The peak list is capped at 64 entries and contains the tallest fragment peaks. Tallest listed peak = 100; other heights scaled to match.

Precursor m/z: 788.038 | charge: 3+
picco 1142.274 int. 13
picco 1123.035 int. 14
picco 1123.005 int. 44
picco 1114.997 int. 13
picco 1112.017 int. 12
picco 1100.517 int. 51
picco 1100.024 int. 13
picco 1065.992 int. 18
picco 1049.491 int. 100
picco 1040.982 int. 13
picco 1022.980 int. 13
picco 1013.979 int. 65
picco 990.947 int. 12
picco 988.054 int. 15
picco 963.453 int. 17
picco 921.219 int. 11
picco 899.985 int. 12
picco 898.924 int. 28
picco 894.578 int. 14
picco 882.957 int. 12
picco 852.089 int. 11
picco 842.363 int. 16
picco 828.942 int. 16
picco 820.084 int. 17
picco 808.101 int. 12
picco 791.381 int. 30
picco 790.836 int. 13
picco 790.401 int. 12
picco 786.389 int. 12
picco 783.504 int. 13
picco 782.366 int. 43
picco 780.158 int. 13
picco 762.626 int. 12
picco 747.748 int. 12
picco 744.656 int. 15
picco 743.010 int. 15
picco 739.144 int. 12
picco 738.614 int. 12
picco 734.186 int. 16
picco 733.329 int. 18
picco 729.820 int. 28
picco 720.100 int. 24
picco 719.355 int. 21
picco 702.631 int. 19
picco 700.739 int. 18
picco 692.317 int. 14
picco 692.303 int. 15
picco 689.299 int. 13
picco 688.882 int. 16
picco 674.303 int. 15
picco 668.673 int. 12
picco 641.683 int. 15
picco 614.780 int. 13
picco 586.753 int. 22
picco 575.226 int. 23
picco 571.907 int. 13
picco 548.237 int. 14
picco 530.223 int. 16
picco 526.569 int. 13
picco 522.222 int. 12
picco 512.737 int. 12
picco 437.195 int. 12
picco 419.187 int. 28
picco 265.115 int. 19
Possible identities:
* YTATEDTFKDTANLVKEDSDV, 99%
Elemental formula: C101H156N24O41
Calculated mass: 2361.0860 Da
Backbone bonds with an ion: 10 of 20
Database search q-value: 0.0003
Organism: Mus musculus
Precursor neutral mass: 2361.092 Da
Stretches of unproven order: D6-D10, T11-N13, K16-D20
Matched peaks: {"1049.491": "y19^2", "1013.979": "y18^2", "1123.005": "b20^2", "782.366": "p-NH3^3", "791.381": "y7", "729.820": "b13^2", "898.924": "y16^2", "419.187": "b4-H2O", "586.753": "b10^2", "265.115": "b2", "963.453": "y17^2", "674.303": "y6-H2O", "548.237": "b5-H2O", "692.317": "y6", "1100.024": "y20^2", "1040.982": "y19-NH3^2", "437.195": "b4"}

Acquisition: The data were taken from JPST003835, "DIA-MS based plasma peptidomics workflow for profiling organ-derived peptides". The sample material stems from Mus musculus. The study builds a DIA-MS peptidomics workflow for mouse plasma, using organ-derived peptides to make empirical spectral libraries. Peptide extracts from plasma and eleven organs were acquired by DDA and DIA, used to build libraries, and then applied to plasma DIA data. The sample: material: kidney; extract: endogenous peptide extract. Which protease was used? None; the peptides were measured undigested. Tandem mass spectra were obtained on timsTOF HT.